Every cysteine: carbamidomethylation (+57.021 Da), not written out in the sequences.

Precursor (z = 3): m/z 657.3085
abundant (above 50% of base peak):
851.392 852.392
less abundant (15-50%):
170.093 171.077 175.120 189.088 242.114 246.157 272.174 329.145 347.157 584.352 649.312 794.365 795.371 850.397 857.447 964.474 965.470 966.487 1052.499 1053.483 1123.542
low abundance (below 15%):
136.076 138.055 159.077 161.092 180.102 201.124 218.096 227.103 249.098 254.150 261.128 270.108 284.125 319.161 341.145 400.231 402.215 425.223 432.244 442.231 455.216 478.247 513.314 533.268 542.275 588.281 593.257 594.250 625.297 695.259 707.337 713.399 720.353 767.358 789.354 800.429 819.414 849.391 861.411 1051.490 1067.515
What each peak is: y1 +R (175.120), y2 +P (272.174), y3 +Q (400.231), y4 +L (513.314), y5 +A (584.352), y6 +E (713.399), y7 +S (800.429), y8 +G (857.447), y10 2+ +PE (542.275), b2 +AS (159.077), y10-H2O 2+ (533.268), y11-NH3 (1123.542), b3-H2O (270.108)
Suggested sequence: ASEQEEVGGPEGSEALQPR 0.99
Calculated monoisotopic mass: 1968.9025 Da
Precursor error: +0.6 ppm
Matched intensity: 17%
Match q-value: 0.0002
Protein match: Nucleolar protein 3 (Nol3, Q9D1X0)
Position in protein: 130-148
Taxon: Mus musculus
Observed mass: 1968.904 Da

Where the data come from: The sample was prepared from Mus musculus. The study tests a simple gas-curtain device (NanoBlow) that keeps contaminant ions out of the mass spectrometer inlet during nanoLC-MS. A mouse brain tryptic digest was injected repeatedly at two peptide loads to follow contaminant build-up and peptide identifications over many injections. The sample: material: brain tryptic digest; dose: 100 ng peptide injected. The peptides come from proteins digested with trypsin. Spectra from Q Exactive, fragmentation method HCD.